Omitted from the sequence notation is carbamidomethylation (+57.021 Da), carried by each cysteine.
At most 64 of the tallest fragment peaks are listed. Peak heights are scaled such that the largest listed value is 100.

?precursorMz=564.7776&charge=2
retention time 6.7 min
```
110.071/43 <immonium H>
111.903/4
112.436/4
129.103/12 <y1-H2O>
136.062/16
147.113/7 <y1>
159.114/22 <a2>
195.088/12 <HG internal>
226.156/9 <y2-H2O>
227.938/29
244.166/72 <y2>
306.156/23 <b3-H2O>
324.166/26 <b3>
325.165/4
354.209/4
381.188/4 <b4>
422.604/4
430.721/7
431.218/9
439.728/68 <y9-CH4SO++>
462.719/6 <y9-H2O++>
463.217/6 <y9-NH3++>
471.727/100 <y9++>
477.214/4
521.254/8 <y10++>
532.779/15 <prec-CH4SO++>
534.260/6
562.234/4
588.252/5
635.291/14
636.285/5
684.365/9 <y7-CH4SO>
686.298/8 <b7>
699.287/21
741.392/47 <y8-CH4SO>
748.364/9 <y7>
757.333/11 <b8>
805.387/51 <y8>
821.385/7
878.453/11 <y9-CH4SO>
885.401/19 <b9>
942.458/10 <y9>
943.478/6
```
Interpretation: SVHGGTM[Oxidation]AQPK
Estimated probability: 99%
PTMs: oxidation on M7 | Monoisotopic mass: 1127.5393 Da | Precursor mass error: +1.2 ppm | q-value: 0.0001 | Source protein: Septin (SEPT7, A0A0P6K1A4) | Species: Heterocephalus glaber | Residues whose order the peaks leave open: G5-M7

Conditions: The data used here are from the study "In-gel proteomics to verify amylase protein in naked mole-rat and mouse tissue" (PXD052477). The study covers Mus musculus and Heterocephalus glaber. Recorded for this sample: extract: in-gel tryptic digest. The digestion used trypsin. Data were collected with HCD fragmentation on Orbitrap Exploris 480.